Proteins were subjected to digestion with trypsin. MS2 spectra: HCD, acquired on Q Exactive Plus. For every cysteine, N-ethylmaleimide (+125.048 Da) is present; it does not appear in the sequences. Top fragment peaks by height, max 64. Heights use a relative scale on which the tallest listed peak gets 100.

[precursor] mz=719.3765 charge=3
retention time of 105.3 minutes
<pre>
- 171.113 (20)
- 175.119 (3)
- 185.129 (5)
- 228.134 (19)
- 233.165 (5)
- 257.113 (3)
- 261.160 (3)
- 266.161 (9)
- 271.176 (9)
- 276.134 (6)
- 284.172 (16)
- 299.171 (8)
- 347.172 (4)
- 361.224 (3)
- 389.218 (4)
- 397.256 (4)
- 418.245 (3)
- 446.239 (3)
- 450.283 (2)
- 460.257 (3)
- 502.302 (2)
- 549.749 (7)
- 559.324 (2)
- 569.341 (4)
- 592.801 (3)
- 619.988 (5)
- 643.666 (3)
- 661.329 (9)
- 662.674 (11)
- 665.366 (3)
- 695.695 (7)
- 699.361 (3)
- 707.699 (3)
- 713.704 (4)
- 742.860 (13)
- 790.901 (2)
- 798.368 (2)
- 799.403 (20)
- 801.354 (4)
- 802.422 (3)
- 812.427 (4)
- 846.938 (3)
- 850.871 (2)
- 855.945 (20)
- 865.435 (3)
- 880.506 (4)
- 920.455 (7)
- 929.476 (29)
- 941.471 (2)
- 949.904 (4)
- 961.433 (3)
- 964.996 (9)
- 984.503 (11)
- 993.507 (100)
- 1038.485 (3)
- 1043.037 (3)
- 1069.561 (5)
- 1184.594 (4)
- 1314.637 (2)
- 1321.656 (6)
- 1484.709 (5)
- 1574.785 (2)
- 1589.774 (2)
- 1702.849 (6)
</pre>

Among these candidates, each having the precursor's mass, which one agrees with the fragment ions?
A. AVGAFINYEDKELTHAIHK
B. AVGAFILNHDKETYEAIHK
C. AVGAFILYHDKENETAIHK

The answer is C.

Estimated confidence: confident
Annotation:
m/z 993.507: y17²⁺
m/z 929.476: y15²⁺
m/z 171.113: b2
m/z 799.403: y13²⁺
m/z 855.945: y14²⁺
m/z 228.134: b3
m/z 284.172: y2
m/z 742.860: y12²⁺
m/z 662.674: y17³⁺
m/z 984.503: y17-H2O²⁺
m/z 266.161: y2-H2O
m/z 964.996: y16²⁺
m/z 661.329: y11²⁺
m/z 271.176: a4
m/z 299.171: b4
m/z 695.695: y18³⁺
m/z 276.134: internal GAF
m/z 1321.656: y11
m/z 233.165: internal FI-CO
m/z 1484.709: y12
m/z 1069.561: y9
m/z 185.129: internal AI
m/z 569.341: y5
m/z 1184.594: y10
m/z 397.256: y3
m/z 389.218: internal GAFI
m/z 713.704: p-NH3³⁺
m/z 812.427: y7
m/z 418.245: a5
m/z 261.160: internal FI
m/z 846.938: y14-H2O²⁺
m/z 643.666: y16³⁺
m/z 446.239: b5
m/z 592.801: y10²⁺
m/z 1043.037: y18²⁺
m/z 559.324: b6
m/z 450.283: y4-H2O
m/z 941.471: y8